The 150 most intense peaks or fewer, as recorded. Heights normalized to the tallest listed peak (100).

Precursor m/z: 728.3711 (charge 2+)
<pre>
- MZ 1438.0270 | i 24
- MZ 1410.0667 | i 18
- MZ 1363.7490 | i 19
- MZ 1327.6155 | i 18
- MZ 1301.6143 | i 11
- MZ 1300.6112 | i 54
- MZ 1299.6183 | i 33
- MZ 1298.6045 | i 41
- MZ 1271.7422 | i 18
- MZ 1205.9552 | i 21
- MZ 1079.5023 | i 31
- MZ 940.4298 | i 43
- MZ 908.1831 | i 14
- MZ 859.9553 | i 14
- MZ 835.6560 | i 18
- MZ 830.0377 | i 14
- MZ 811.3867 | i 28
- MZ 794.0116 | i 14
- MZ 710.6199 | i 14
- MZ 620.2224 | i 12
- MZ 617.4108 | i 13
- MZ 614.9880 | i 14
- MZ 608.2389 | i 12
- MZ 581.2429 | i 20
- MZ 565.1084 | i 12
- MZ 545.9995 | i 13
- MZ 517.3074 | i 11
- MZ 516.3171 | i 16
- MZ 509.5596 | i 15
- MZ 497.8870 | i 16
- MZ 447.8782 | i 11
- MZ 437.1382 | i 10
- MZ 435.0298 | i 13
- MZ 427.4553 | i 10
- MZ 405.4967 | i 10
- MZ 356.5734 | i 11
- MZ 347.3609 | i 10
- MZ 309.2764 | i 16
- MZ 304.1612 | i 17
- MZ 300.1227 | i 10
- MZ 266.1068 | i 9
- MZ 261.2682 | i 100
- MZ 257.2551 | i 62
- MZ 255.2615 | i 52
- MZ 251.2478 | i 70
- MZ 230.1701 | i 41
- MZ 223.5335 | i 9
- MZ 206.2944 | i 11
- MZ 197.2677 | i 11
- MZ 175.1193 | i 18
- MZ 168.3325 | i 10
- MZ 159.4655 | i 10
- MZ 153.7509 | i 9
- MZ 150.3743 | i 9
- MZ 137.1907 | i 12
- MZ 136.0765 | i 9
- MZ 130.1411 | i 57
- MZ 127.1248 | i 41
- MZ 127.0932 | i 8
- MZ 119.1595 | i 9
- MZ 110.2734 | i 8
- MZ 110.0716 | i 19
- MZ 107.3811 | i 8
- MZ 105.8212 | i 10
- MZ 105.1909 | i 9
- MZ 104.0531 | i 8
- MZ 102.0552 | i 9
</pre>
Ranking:
#1 [TMT6plex]-FSTMDEVLER [fairly confident, 90%]
Modified residues: a TMT 6/10/11-plex tag on the N-terminus
Formula: C60[13C]4H103N14[15N]O21S
Calculated mass: 1454.7278 Da
Bond coverage: 5 of 9
Protein match: Omega-crystallin (MGAL_10B070892, A0A8B6GTS1)
Organism: Mytilus galloprovincialis
Measured neutral mass: 1454.728 Da
Residues the ladder does not order: S2-D5, V7-L8
Marked peaks:
102.0552,E immonium
104.0531,M immonium
127.1248,tag reporter
130.1411,tag reporter
175.1193,y1
230.1701,intact tag
304.1612,y2
516.3171,y4
811.3867,b5
940.4298,b6
1079.5023,y9

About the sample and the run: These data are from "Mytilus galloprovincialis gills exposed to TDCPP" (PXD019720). The specimen is from Mytilus galloprovincialis. Sample conditions: run type: fraction series; material: gills; mixed conditions: control, solvent control (acetone) and TDCPP 10 µg/L at 7 and 28 days; extract: high pH reversed-phase peptide fraction; fraction: fraction 3. Protease for the digest: trypsin. The spectra were recorded on LTQ Orbitrap Elite.